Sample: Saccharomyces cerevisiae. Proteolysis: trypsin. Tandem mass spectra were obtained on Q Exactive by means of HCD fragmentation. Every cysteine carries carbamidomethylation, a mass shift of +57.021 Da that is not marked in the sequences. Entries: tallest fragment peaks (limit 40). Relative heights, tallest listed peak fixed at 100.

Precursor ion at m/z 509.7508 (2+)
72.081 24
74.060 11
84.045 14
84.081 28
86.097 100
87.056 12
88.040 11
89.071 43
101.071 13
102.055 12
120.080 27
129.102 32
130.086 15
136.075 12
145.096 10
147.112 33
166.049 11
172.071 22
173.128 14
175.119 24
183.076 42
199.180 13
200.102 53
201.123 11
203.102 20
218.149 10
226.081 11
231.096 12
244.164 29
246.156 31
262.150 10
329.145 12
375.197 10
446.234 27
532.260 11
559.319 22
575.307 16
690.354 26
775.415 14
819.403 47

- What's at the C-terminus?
  Arginine (R).

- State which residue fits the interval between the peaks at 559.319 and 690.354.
  They sit 131.035 apart, and that matches methionine (M) (residue mass 131.040).

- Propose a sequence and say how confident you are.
  1) AQEMLAEAR [99%]

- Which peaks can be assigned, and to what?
  y1 175.12; y2 246.16; y3 375.20; y4 446.23; y5 559.32; y6 690.35; y7 819.40; b2 200.10; b3 329.15; b2-17 183.08; imm E-18 84.05; imm L/I 86.10; imm Q 101.07; imm E 102.06

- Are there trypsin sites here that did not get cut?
  None present.

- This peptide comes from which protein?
  BEM1-interacting protein 2 (BOI2, P39969), residues 909 to 917.

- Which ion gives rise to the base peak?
  m/z: 86.097 | Ion: imm L/I | Description: the immonium ion of leucine or isoleucine

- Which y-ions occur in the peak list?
  y1, y2, y3, y4, y5, y6 and y7.